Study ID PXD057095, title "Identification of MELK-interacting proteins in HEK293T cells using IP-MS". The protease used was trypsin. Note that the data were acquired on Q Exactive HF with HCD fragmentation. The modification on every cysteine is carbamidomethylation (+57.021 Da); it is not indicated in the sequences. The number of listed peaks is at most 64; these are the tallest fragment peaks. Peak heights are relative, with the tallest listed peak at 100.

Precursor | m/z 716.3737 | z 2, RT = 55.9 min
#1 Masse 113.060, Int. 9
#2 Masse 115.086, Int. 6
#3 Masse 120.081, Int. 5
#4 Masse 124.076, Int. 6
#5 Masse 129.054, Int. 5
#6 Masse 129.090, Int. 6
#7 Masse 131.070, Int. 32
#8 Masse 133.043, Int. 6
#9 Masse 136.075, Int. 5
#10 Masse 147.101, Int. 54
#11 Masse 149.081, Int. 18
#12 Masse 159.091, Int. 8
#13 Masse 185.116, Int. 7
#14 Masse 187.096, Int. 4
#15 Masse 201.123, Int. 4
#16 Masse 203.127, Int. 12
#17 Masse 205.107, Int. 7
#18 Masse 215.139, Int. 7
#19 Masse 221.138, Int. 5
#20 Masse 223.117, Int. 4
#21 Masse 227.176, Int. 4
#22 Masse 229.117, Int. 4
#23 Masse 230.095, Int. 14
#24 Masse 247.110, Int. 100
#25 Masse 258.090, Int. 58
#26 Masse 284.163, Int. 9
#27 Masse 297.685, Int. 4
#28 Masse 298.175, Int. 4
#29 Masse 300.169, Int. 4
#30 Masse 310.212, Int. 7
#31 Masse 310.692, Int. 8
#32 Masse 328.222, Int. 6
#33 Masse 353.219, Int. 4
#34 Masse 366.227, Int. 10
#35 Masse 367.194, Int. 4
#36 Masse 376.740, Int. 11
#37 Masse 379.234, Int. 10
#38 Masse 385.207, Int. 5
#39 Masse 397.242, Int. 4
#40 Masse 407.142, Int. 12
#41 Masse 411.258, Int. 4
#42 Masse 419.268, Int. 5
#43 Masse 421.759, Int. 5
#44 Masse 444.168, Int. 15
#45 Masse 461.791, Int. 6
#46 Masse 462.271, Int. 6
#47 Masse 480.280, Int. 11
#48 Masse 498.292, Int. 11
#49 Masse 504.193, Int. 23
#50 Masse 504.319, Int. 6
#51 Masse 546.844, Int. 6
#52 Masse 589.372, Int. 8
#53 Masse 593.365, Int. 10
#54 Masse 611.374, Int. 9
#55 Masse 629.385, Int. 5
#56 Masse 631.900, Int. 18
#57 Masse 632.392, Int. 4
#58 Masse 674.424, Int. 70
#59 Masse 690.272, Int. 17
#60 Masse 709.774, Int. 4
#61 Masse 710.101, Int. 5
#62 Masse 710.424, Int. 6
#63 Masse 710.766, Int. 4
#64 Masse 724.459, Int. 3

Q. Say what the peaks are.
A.
247.110: y_2 +PM
407.142: y_3 +C
504.193: y_4 +P
690.272: y_5 +W
201.123: b_2 +LS
629.385: b_6
284.163: b_3-H2O
397.242: b_4-H2O
498.292: b_5-H2O
611.374: b_6-H2O
724.459: b_7-H2O
310.212: internal-LTL-H2O
328.222: internal-LTL
444.168: internal-WPC
133.043: imm(C(cam))
159.091: imm(W)

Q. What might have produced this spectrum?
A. {"LSTLTLLWPCPM": "99%"}

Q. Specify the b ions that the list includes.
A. b2 and b6.

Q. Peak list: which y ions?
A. y2, y3, y4 and y5.

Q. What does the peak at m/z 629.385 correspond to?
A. m/z 629.385 represents b_6, namely the first 6 residues (LSTLTL), charge 1+.